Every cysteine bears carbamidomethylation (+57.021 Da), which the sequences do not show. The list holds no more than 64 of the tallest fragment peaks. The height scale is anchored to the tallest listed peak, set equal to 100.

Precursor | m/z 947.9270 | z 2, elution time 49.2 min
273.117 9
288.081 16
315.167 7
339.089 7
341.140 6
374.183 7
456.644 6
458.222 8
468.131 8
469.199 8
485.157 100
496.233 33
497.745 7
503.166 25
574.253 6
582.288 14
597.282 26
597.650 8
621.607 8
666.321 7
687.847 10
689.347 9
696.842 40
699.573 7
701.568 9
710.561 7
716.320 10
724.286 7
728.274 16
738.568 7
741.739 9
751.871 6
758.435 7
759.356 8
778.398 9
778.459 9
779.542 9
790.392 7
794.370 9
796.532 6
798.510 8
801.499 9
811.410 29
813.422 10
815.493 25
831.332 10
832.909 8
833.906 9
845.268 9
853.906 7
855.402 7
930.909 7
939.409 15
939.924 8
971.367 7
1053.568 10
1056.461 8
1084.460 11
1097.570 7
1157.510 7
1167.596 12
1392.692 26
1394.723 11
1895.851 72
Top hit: DDGSQPQDQITITGYEK
How sure: very strong, 99%
Chemical formula: C79H123N21O33; Theoretical neutral mass: 1893.8592 Da; Precursor error: -10.4 ppm; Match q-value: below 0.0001; Source protein: Vigilin (HDLBP, A0A3Q1NND0); Taxon: Bos taurus; Measured neutral mass: 1893.839 Da; Residues the ladder does not order: S4-Q5, P6-Q7, D8-Q9, T11-I12, G14-K17
Identified fragments: 273.12 [GSQ internal], 288.08 [b(3)], 341.14 [PQD internal], 458.22 [DQIT internal], 469.20 [QPQD internal], 485.16 [b(5)-H2O], 496.23 [y(4)], 503.17 [b(5)], 582.29 [PQDQI internal], 597.28 [y(5)], 687.85 [y(12)-H2O 2+], 696.84 [y(12) 2+], 728.27 [b(7)], 751.87 [y(13)-H2O 2+], 811.41 [y(7)], 832.91 [y(15) 2+], 939.41 [parent-NH3 2+], 971.37 [b(9)], 1084.46 [b(10)], 1167.60 [y(10)], 1392.69 [y(12)]

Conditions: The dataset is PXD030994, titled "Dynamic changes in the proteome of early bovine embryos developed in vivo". Organism(s): Bos taurus. Recorded for this sample: strain: Holstein (donor dams); material: pooled embryos; setting: developed in vivo; time: blastocyst. Enzymatic digestion was performed using trypsin. Mass spectrometer used: timsTOF Pro.